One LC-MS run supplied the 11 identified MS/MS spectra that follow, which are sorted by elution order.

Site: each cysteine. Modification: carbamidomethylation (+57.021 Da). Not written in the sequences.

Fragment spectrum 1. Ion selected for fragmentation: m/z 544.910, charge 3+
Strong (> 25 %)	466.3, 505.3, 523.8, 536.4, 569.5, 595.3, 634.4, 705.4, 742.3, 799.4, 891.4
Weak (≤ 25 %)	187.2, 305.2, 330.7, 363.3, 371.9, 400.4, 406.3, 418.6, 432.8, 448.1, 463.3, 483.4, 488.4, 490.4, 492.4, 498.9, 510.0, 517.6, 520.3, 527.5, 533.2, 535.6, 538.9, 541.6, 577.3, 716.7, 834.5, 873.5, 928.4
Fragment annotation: 305.2 y3 +TGK | 406.3 y4 +T | 505.3 y5 +V | 634.4 y6 +E | 705.4 y7 +A | 834.5 y8 +E | 891.4 y9 +G | 466.3 b5 | 595.3 b6 +E | 742.3 b7 +M(+15.99) | 371.9 b7++ | 799.4 b8 +G | 400.4 b8++ | 928.4 b9 +E | 187.2 y2-NH3 | 873.5 y9-H2O | 577.3 b6-H2O | 538.9 precursor-H2O+++
Proposed sequence: HAAGEEM(+15.99)GEAEVTTGK - 99%
PTMs: oxidation on M7
Monoisotopic mass: 1631.7097 Da

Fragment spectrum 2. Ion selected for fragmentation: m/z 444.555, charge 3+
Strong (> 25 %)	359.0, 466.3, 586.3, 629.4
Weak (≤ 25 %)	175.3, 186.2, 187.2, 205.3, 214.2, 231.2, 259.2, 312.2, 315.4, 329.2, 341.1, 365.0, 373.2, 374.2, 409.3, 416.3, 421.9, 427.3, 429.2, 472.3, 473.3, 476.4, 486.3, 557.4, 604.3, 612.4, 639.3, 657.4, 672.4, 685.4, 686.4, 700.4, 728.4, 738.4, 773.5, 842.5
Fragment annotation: 175.3 y1 +R | 312.2 y2 +H | 409.3 y3 +P | 205.3 y3++ | 466.3 y4 +G | 629.4 y5 +Y | 315.4 y5++ | 728.4 y6 +V | 365.0 y6++ | 842.5 y7 +N | 421.9 y7++ | 604.3 b5 | 612.4 y5-NH3 | 259.2 b2-NH3 | 373.2 b3-H2O | 374.2 b3-NH3 | 472.3 b4-H2O | 586.3 b5-H2O | 685.4 b6-H2O
Proposed sequence: QFDVNVYGPHR - 99%
PTMs: none
Monoisotopic mass: 1330.6418 Da

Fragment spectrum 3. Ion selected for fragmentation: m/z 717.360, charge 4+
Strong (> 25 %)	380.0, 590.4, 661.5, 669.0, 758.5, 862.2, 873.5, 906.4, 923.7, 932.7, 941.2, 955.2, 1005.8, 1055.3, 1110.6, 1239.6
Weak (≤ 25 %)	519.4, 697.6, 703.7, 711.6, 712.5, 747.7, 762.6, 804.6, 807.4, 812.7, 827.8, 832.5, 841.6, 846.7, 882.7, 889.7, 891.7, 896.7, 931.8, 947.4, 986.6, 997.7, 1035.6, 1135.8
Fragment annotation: 519.4 y5 | 590.4 y6 +A | 661.5 y7 +A | 758.5 y8 +P | 380.0 y8++ | 873.5 y9 +D | 986.6 y10 +L | 923.7 y18++ | 1135.8 y22++ | 827.8 y24+++ +PL | 889.7 y26+++ +GE | 862.2 b16++ | 941.2 b18++ +SA | 997.7 b19++ +L | 1055.3 b20++ +D | 812.7 b24+++ | 896.7 b17-H2O++
Proposed sequence: VTGEPLSTHVSRDDVESALDPAASVASR - 90%
PTMs: none
Monoisotopic mass: 2865.4104 Da

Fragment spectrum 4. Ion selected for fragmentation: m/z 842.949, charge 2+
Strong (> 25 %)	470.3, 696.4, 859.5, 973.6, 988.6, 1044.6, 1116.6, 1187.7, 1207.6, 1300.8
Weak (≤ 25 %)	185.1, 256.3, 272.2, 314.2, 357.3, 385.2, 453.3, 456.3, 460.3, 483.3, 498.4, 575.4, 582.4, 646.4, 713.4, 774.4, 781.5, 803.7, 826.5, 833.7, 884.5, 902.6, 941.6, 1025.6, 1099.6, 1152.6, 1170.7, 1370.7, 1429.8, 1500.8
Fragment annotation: 470.3 y4 | 696.4 y6 +PE | 859.5 y7 +Y | 988.6 y8 +E | 1116.6 y9 +Q | 1187.7 y10 +A | 1300.8 y11 +L | 1429.8 y12 +E | 1500.8 y13 +A | 185.1 b2 +IA | 385.2 b4 +AE | 498.4 b5 +L | 826.5 b8 +AQE | 453.3 y4-NH3 | 582.4 y5-NH3 | 1099.6 y9-NH3 | 1170.7 y10-NH3 | 357.3 a4
Proposed sequence: IAAELAQEYPEPVVR - 99%
PTMs: none
Monoisotopic mass: 1683.8832 Da

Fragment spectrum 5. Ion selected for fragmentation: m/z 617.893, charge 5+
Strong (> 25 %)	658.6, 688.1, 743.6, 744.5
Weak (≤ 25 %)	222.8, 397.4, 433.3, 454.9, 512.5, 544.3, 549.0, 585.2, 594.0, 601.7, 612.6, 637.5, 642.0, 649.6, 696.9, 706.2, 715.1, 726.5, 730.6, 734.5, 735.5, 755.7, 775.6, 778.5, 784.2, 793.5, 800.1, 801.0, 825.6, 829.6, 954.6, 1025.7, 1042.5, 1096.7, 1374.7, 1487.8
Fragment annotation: 222.8 y3++ +LRR | 793.5 y6 +HPD | 397.4 y6++ | 454.9 y7++ +D | 512.5 y8++ +D | 594.0 y9++ +Y | 658.6 y10++ +E | 715.1 y11++ +I | 743.6 y12++ +G | 800.1 y13++ +I | 1025.7 b8 | 1096.7 b9 +A | 549.0 b9++ | 1374.7 b11 +YD | 1487.8 b12 +L | 829.6 b14++ +IG | 775.6 y6-H2O | 706.2 y11-H2O++ | 734.5 y12-H2O++ | 688.1 b11++ or y17+++
Proposed sequence: TADWHEREAYDLIGIEYDDHPDLRR - 99%
PTMs: none
Monoisotopic mass: 3084.4326 Da

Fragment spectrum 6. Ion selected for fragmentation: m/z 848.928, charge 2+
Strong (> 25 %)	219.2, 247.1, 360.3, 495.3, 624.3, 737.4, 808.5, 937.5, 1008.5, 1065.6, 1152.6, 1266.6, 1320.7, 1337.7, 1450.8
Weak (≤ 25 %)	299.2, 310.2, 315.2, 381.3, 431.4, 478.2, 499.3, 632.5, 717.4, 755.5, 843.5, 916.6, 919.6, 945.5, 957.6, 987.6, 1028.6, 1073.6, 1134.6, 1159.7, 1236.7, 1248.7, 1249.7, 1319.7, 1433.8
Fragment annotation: 310.2 y2 +YK | 381.3 y3 +A | 495.3 y4 +N | 624.3 y5 +E | 737.4 y6 +L | 808.5 y7 +A | 937.5 y8 +E | 1008.5 y9 +A | 1065.6 y10 +G | 1152.6 y11 +S | 1266.6 y12 +N | 1337.7 y13 +A | 1450.8 y14 +L | 247.1 b2 +VF | 360.3 b3 +L | 431.4 b4 +A | 632.5 b6 +NS | 1073.6 b11 | 478.2 y4-NH3 | 1134.6 y11-H2O | 1248.7 y12-H2O | 1249.7 y12-NH3 | 1319.7 y13-H2O | 1320.7 y13-NH3 | 1433.8 y14-NH3 | 219.2 a2
Proposed sequence: VFLANSGAEALENAYK - 99%
PTMs: none
Monoisotopic mass: 1695.8468 Da

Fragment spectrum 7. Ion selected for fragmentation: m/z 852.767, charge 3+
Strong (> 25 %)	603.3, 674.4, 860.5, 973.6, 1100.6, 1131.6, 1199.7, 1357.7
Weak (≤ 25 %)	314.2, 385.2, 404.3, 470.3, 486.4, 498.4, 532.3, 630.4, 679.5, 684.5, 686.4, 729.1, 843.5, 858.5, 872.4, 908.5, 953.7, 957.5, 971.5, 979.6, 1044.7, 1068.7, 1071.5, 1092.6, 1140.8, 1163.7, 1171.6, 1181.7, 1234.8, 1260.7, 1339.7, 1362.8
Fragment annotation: 404.3 y3 +TQR | 532.3 y4 +Q | 603.3 y5 +A | 674.4 y6 +A | 860.5 y7 +W | 973.6 y8 +L | 1044.7 y9 +A | 1131.6 y10 +S | 1260.7 y11 +E | 1357.7 y12 +P | 679.5 y12++ | 729.1 y13++ +V | 686.4 b6 | 872.4 b8 +GE | 971.5 b9 +V | 1100.6 b10 +E | 1199.7 b11 +V | 1339.7 y12-H2O | 1181.7 b11-H2O | 486.4 b4 or b9++
Proposed sequence: IEKDSLGEVEVPESALWAAQTQR - 99%
PTMs: none
Monoisotopic mass: 2555.2867 Da

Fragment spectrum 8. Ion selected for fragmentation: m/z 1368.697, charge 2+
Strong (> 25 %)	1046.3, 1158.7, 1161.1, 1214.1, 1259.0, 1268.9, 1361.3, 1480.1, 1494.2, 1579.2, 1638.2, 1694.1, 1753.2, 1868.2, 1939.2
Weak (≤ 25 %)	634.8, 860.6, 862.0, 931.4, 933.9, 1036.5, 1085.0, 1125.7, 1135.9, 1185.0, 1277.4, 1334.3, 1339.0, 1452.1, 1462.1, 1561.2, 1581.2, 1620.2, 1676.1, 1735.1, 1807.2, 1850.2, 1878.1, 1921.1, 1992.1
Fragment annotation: 1158.7 y10 | 1494.2 y13 +HVV | 1581.2 y14 +S | 1638.2 y15 +G | 1753.2 y16 +D | 1868.2 y17 +D | 1939.2 y18 +A | 1480.1 b15 | 1579.2 b16 +V | 1694.1 b17 +D | 1807.2 b18 +L | 1878.1 b19 +A | 1992.1 b20 +N | 1339.0 y12-H2O | 1620.2 y15-H2O | 1735.1 y16-H2O | 1921.1 y18-H2O | 1125.7 y21-H2O++ | 1462.1 b15-H2O | 1561.2 b16-H2O | 1676.1 b17-H2O | 1452.1 a15 | 1850.2 y17-H2O or a19
Proposed sequence: AIQGVTVEADDGSHVVDLANLNIETR - 90%
PTMs: none
Monoisotopic mass: 2735.3726 Da

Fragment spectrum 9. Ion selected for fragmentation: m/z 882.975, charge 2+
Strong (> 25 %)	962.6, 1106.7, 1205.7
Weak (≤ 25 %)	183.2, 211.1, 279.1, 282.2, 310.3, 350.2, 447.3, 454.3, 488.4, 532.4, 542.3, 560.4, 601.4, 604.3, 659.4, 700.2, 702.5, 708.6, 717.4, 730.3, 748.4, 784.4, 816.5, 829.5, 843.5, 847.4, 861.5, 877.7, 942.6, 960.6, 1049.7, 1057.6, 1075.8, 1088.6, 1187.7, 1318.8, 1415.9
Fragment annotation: 488.4 y4 | 601.4 y5 +I | 702.5 y6 +T | 962.6 y8 +PY | 1049.7 y9 +S | 1106.7 y10 +G | 1205.7 y11 +V | 1318.8 y12 +I | 1415.9 y13 +P | 708.6 y13++ | 279.1 b2 +YD | 350.2 b3 +A | 447.3 b4 +P | 560.4 b5 +I | 659.4 b6 +V | 1088.6 y10-H2O | 1187.7 y11-H2O | 542.3 b5-H2O | 532.4 a5
Proposed sequence: YDAPIVGSPYTIELVK - 99%
PTMs: none
Monoisotopic mass: 1763.9346 Da

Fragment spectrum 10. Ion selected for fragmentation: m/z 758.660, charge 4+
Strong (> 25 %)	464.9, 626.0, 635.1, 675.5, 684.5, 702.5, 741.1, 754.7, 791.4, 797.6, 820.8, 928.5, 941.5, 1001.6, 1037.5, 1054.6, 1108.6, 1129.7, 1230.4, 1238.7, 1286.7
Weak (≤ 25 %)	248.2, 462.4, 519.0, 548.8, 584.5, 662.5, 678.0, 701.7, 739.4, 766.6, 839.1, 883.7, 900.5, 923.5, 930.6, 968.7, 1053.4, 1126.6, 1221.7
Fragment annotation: 248.2 y2 +TK | 930.6 y8 | 1001.6 y9 +A | 1129.7 y10 +Q | 968.7 y18++ | 702.5 y20+++ +PA | 662.5 b5 | 791.4 b6 +E | 928.5 b7 +H | 464.9 b7++ | 548.8 b9++ +PA | 584.5 b10++ +A | 684.5 b12++ +TV | 741.1 b13++ +L | 797.6 b14++ +L | 883.7 b16++ +TA | 678.0 b18+++ +HQ | 701.7 b19+++ +A | 1108.6 b20++ +L | 739.4 b20+++ | 1230.4 b22++ +ED | 820.8 b22+++ | 1286.7 b23++ +L | 900.5 a7 | 635.1 b11++ or b17+++
Proposed sequence: VRENYEHPAATVLLTAHQALEDLVLTK - 99%
PTMs: none
Monoisotopic mass: 3030.6138 Da

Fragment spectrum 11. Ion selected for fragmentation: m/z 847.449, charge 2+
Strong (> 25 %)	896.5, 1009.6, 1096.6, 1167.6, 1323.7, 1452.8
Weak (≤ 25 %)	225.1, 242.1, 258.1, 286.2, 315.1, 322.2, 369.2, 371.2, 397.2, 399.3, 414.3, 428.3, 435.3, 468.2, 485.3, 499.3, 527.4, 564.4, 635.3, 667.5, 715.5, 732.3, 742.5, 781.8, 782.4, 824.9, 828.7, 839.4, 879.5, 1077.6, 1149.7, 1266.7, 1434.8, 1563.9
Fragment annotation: 322.2 y2 +FR | 435.3 y3 +I | 564.4 y4 +E | 635.3 y5 +A | 782.4 y6 +F | 839.4 y7 +G | 896.5 y8 +G | 1009.6 y9 +L | 1096.6 y10 +S | 1167.6 y11 +A | 1266.7 y12 +V | 1323.7 y13 +G | 1452.8 y14 +E | 242.1 b2 +IQ | 371.2 b3 +E | 428.3 b4 +G | 527.4 b5 +V | 879.5 y8-NH3 | 1149.7 y11-H2O | 1434.8 y14-H2O | 1563.9 y15-NH3 | 225.1 b2-NH3 | 667.5 b7-H2O | 499.3 a5
Proposed sequence: IQEGVASLGGFAEIFR - 99%
PTMs: none
Monoisotopic mass: 1692.8835 Da

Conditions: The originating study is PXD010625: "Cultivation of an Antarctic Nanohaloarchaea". Conditions of this sample: run type: fraction series; organism: Candidatus Nanohaloarchaeum antarcticus with Halorubrum lacusprofundi (enrichment co-culture); material: cells (whole cell protein extract); extract: SDS-PAGE gel slice, in-gel trypsin digest; fraction: gel slice 52-95 kDa. The proteins were cleaved with trypsin. Recorded on Orbitrap Fusion Lumos. MS2 resolution: low (0.5 m/z tolerance).